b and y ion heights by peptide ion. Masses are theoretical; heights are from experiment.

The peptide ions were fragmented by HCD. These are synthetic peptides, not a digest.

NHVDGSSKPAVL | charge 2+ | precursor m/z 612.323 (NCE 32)
MZ: 132.102 | abundance: 2 | id: y1
MZ: 231.170 | abundance: 7 | id: y2
MZ: 252.109 | abundance: 100 | id: b2
MZ: 351.178 | abundance: 34 | id: b3
MZ: 399.260 | abundance: 23 | id: y4
MZ: 461.723 | abundance: 3 | id: b9++
MZ: 466.204 | abundance: 9 | id: b4
MZ: 497.241 | abundance: 10 | id: b10++
MZ: 523.226 | abundance: 3 | id: b5
MZ: 527.355 | abundance: 3 | id: y5
MZ: 546.775 | abundance: 17 | id: b11++
MZ: 555.301 | abundance: 14 | id: y11++
MZ: 610.258 | abundance: 6 | id: b6
MZ: 614.387 | abundance: 2 | id: y6
MZ: 697.290 | abundance: 10 | id: b7
MZ: 701.419 | abundance: 2 | id: y7
MZ: 758.441 | abundance: 9 | id: y8
MZ: 825.385 | abundance: 15 | id: b8
MZ: 873.468 | abundance: 30 | id: y9
MZ: 972.536 | abundance: 29 | id: y10
MZ: 993.475 | abundance: 3 | id: b10
MZ: 1092.543 | abundance: 2 | id: b11

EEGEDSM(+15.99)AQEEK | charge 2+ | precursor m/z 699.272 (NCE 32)
MZ: 147.113 | abundance: 40 | id: y1
MZ: 259.092 | abundance: 36 | id: b2
MZ: 276.155 | abundance: 49 | id: y2
MZ: 316.114 | abundance: 15 | id: b3
MZ: 405.198 | abundance: 47 | id: y3
MZ: 533.257 | abundance: 38 | id: y4
MZ: 604.294 | abundance: 78 | id: y5
MZ: 751.329 | abundance: 31 | id: y6
MZ: 838.361 | abundance: 73 | id: y7
MZ: 953.388 | abundance: 100 | id: y8
MZ: 1082.431 | abundance: 16 | id: y9
MZ: 1139.452 | abundance: 89 | id: y10

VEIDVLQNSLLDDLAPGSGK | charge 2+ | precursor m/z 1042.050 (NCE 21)
MZ: 204.134 | abundance: 3 | id: y2
MZ: 229.118 | abundance: 3 | id: b2
MZ: 291.166 | abundance: 2 | id: y3
MZ: 342.202 | abundance: 2 | id: b3
MZ: 348.188 | abundance: 2 | id: y4
MZ: 445.241 | abundance: 100 | id: y5
MZ: 457.229 | abundance: 7 | id: b4
MZ: 516.278 | abundance: 18 | id: y6
MZ: 556.298 | abundance: 14 | id: b5
MZ: 629.362 | abundance: 3 | id: y7
MZ: 669.382 | abundance: 11 | id: b6
MZ: 744.389 | abundance: 5 | id: y8
MZ: 764.404 | abundance: 1 | id: y15++
MZ: 797.440 | abundance: 7 | id: b7
MZ: 859.416 | abundance: 12 | id: y9
MZ: 871.452 | abundance: 2 | id: y17++
MZ: 911.483 | abundance: 4 | id: b8
MZ: 927.994 | abundance: 6 | id: y18++
MZ: 972.500 | abundance: 12 | id: y10
MZ: 998.515 | abundance: 5 | id: b9
MZ: 1085.584 | abundance: 7 | id: y11
MZ: 1111.599 | abundance: 5 | id: b10
MZ: 1172.616 | abundance: 11 | id: y12
MZ: 1224.683 | abundance: 6 | id: b11
MZ: 1286.659 | abundance: 18 | id: y13
MZ: 1339.710 | abundance: 5 | id: b12
MZ: 1414.717 | abundance: 16 | id: y14
MZ: 1454.737 | abundance: 3 | id: b13
MZ: 1527.801 | abundance: 16 | id: y15
MZ: 1567.821 | abundance: 8 | id: b14
MZ: 1626.870 | abundance: 2 | id: y16
MZ: 1638.859 | abundance: 31 | id: b15
MZ: 1741.897 | abundance: 2 | id: y17

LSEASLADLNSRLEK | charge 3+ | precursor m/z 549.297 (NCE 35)
MZ: 147.113 | abundance: 53 | id: y1
MZ: 201.123 | abundance: 100 | id: b2
MZ: 276.155 | abundance: 13 | id: y2
MZ: 330.166 | abundance: 6 | id: b3
MZ: 401.203 | abundance: 9 | id: b4
MZ: 430.253 | abundance: 16 | id: y7++
MZ: 487.767 | abundance: 13 | id: y8++
MZ: 488.235 | abundance: 5 | id: b5
MZ: 523.285 | abundance: 49 | id: y9++
MZ: 579.828 | abundance: 31 | id: y10++
MZ: 623.344 | abundance: 73 | id: y11++
MZ: 629.325 | abundance: 6 | id: b12++
MZ: 632.373 | abundance: 19 | id: y5
MZ: 658.862 | abundance: 69 | id: y12++
MZ: 723.383 | abundance: 40 | id: y13++
MZ: 746.416 | abundance: 38 | id: y6
MZ: 766.899 | abundance: 75 | id: y14++
MZ: 859.500 | abundance: 32 | id: y7
MZ: 974.527 | abundance: 61 | id: y8
MZ: 1045.564 | abundance: 67 | id: y9
MZ: 1158.648 | abundance: 11 | id: y10
MZ: 1245.680 | abundance: 14 | id: y11